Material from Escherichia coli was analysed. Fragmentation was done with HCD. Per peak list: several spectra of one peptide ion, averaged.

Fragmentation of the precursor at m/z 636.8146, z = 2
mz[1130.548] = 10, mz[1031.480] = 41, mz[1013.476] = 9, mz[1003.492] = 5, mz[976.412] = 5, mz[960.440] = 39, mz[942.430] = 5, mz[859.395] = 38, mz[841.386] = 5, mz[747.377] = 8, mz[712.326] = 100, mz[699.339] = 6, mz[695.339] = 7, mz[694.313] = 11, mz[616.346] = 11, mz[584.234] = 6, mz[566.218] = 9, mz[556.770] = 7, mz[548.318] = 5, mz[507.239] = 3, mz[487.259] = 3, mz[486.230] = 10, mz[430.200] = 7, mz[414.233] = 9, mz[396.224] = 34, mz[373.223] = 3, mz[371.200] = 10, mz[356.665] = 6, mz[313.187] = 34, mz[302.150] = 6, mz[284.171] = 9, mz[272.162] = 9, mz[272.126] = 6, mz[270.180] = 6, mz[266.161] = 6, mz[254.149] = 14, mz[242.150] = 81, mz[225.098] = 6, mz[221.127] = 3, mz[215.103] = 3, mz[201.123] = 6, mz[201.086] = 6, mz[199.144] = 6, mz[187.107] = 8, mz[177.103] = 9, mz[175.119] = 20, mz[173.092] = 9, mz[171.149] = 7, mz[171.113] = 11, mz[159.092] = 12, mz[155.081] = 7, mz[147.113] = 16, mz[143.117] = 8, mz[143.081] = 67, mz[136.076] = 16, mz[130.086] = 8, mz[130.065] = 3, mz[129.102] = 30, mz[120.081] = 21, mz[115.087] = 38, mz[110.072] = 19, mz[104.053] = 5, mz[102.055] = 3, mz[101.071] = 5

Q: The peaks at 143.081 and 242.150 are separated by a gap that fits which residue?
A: With a residue mass of 99.068, valine (V) matches the gap of 99.069.

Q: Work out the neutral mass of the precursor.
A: That works out to 1271.615 Da: (m/z − 1.00728) × 2.

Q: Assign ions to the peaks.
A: y6 (712.33) | b2 (242.15) | b1 (143.08) | y9 (1031.48) | y8 (960.44) | a1 (115.09) | y7 (859.40) | b4-H2O (396.22) | b3 (313.19) | y1-H2O (129.10) | imm F (120.08) | imm H (110.07) | y1 (147.11) | internal VAT-H2O (254.15) | internal VA (171.11) | y6-H2O (694.31) | y10 (1130.55) | y4 (486.23) | y3 (371.20) | y9-H2O (1013.48) | internal VAT (272.16) | internal AT (173.09) | b4 (414.23) | internal PEDSH (566.22) | y2 (284.17) | y1-NH3 (130.09) | internal VA-CO (143.12) | y7^2 (430.20) | y10-H2O^2 (556.77) | internal AT-H2O (155.08) | internal SH (225.10) | y6^2 (356.67) | y2-H2O (266.16) | y7-H2O (841.39) | y8-H2O (942.43) | imm E (102.06) | y9-H2O^2 (507.24)

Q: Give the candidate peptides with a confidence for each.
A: [Carbamyl]-VVATFPEDSHK - 99%

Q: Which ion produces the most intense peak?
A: The peak at m/z 712.326 is assigned to y6, which represents the last 6 residues (PEDSHK), charge 1+.

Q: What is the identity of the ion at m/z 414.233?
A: For m/z 414.233, the assignment is b4: the first 4 residues (VVAT), charge 1+.

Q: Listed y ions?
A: y1, y2, y3, y4, y6, y7, y8, y9 and y10.